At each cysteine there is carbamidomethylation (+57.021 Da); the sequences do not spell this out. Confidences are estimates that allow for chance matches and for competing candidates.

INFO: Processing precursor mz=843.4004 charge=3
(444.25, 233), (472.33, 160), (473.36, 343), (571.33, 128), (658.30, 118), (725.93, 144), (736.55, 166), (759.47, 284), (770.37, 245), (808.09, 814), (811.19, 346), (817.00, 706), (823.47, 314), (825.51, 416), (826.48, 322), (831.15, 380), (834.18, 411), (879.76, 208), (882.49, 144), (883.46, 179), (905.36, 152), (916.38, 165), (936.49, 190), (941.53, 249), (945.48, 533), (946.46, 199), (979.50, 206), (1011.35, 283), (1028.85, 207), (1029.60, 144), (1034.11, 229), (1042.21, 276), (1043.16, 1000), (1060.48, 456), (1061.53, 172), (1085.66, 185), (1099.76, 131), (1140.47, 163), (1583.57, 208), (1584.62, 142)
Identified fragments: 472.33 y4+, 571.33 y5+ +V, 945.48 y8+ +PNY, 473.36 y8++, 1060.48 y9+ +D, 759.47 y14++, 823.47 y15++ +Q, 879.76 y16++ +L, 1043.16 y19++ +PDN, 1099.76 y20++ +N, 444.25 b4+, 770.37 b7+ +PDN, 883.46 b8+ +L, 1011.35 b9+ +Q, 1583.57 b15+, 979.50 b18++ +PNY, 1028.85 b19++ +V, 1085.66 b20++ +L, 1034.11 y19-H2O++, 725.93 b14-H2O++, 946.46 y8+ isotope, 1061.53 y9+ isotope, 1584.62 b15+ isotope
Peptide matches:
1. TDLNPDNLQGGDDLDPNYVLSSR[Label:13C(6)15N(4)]: probable, 90%
Mods: a heavy SILAC label on R23 | Molecular formula: C99[13C]6H164N26[15N]4O42 | Precursor error: +3.6 ppm | Matched intensity: 55% | Taxon: Homo sapiens | Order not fixed by the main ion series: T1-L3, P5-N7, G10-L14, P16-Y18, S21-R23

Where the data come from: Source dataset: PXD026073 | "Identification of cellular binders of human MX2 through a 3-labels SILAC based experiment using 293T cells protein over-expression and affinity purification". The biological material was derived from Homo sapiens. Experimental condition: strain: 293T; material: cell lysate; extract: streptavidin affinity purification. Cleaved with trypsin. Data acquired on LTQ Orbitrap Velos. Fragment tolerance: 0.5 m/z.